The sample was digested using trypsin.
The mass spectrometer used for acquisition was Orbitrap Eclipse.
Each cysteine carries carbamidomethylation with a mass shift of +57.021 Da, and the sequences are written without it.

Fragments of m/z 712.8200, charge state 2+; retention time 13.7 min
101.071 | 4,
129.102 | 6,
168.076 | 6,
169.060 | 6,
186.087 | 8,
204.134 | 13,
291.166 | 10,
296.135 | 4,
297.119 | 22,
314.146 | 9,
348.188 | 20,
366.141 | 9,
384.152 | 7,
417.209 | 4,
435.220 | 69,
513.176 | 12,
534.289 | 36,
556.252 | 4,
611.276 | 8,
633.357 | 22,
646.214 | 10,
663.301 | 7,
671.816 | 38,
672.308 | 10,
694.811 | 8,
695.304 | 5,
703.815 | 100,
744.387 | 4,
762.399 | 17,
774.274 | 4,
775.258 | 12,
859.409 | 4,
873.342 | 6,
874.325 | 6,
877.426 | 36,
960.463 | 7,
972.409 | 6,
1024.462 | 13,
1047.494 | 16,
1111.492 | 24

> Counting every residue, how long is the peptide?
Residue count: 14.

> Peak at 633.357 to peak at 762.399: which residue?
The gap is 129.042, which matches glutamate (E), residue mass 129.043.

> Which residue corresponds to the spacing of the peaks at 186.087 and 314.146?
The difference is 128.059, which corresponds to glutamine (Q), residue mass 128.059.

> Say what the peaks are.
204.13 y2 +GK; 291.17 y3 +S; 348.19 y4 +G; 435.22 y5 +S; 534.29 y6 +V; 633.36 y7 +V; 762.40 y8 +E; 877.43 y9 +D; 1024.46 y10 +M[Oxidation]; 1111.49 y11 +S; 556.25 y11++; 186.09 b2 +QG; 314.15 b3 +Q; 129.10 y1-H2O; 417.21 y5-H2O; 744.39 y8-H2O; 859.41 y9-H2O; 960.46 y10-CH4SO; 1047.49 y11-CH4SO; 611.28 y12-H2O++; 168.08 b2-H2O; 169.06 b2-NH3; 296.14 b3-H2O; 297.12 b3-NH3; 384.15 b4-NH3; 646.21 b6-NH3; 774.27 b7-H2O; 775.26 b7-NH3; 873.34 b8-H2O; 874.33 b8-NH3; 972.41 b9-H2O; 101.07 a1; 703.82 precursor-H2O++

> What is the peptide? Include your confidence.
QGQSM[Oxidation]DEVVSGSGK (near certain, 99%)

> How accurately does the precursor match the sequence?
That is an error of +0.4 ppm, since the calculated m/z is 712.8197.